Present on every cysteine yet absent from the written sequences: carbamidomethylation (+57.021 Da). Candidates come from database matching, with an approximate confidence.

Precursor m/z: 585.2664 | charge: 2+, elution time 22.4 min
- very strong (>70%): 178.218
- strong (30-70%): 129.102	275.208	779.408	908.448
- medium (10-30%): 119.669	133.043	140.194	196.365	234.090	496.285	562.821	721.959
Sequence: CTEGFNADKK, good
Mods: only the fixed ones | Precursor error: -0.0 ppm | Share of listed intensity explained: 54% | Bond coverage: 3 of 9 | Source protein: Vitronectin (EGK_08321, G7NGJ1) | Protein's organism: Macaca mulatta | Order not shown by the fragments: C1-T2, G4-D8
Fragment annotation: y1-H2O = 129.102, a1 = 133.043, a2 = 234.090, y2 = 275.208, y7 = 779.408, y8 = 908.448

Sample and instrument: The sample comes from Macaca mulatta. Recorded for this sample: material: depleted plasma; health: cortical injury of primary motor cortex; time: 14 days after injury (before second infusion). The proteins were cleaved with trypsin. Instrument: Orbitrap Fusion Lumos, HCD.